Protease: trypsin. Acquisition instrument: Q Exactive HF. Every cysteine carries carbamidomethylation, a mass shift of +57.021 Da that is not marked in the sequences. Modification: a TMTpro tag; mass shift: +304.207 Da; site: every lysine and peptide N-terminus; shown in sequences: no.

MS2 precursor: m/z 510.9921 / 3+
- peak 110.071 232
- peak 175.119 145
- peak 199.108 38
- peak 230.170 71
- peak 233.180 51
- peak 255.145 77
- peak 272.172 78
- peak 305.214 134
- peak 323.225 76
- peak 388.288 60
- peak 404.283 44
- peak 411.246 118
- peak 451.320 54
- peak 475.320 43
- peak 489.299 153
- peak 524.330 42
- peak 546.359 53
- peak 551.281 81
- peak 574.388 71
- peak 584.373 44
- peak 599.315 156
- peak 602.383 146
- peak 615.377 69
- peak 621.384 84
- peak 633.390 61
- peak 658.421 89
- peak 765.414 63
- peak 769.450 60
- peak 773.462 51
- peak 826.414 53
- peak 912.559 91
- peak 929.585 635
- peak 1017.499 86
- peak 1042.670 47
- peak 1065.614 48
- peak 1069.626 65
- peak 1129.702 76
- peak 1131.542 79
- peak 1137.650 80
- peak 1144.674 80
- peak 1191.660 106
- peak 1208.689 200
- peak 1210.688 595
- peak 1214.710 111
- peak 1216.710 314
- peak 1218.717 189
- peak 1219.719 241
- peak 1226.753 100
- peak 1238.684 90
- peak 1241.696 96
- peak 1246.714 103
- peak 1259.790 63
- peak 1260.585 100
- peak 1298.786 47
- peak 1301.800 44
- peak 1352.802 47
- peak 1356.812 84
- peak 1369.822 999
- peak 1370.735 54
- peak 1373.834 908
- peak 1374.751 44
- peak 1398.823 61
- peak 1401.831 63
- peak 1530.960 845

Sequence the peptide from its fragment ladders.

Precursor (3+) at m/z 510.9921: neutral mass 1529.954 Da.

The y ladder begins at 19.018 (water plus a proton) and is read from the C-terminus:
y1 175.119: +156.101 = R
y2 272.172: +97.053 = P
y ion 929.585: +657.413 = a stretch that the mass alone does not identify
y ion 1042.670: +113.085 = L/I
y ion 1129.702: +87.032 = S
MH+ exceeds the last y ion by 401.26, corresponding to P with the terminal +304.21

b series (read from the N-terminus; start 1.007, a proton):
b2 489.299: +488.292 = a gap consistent with P + S, after taking off the terminal +304.21
b3 602.383: +113.084 = L/I
b ion 1259.790: +657.407 = a stretch that the mass alone does not identify
From the last b ion to the whole peptide (MH+, less water): 253.16 = a gap consistent with P + R

The steps fix PSL(657.407 Da)PR, where a mass stands for residues that they leave open. Each L may be isoleucine.

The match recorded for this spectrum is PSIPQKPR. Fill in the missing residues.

657.407 Da is PQK(tmtpro), whose residues add up to 657.413.
Its calculated mass is 1529.954 Da, and the precursor gives 1529.954.

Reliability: secure, 99%
Fragment assignments: 1530.960 = prec | 929.585 = y5 | 489.299 = b2 | 602.383 = b3 | 175.119 = y1 | 305.214 = whole tag | 912.559 = y5-17 | 272.172 = y2 | 255.145 = y2-17 | 1129.702 = y7 | 574.388 = a3 | 1259.790 = b6 | 1042.670 = y6 | 584.373 = b3-18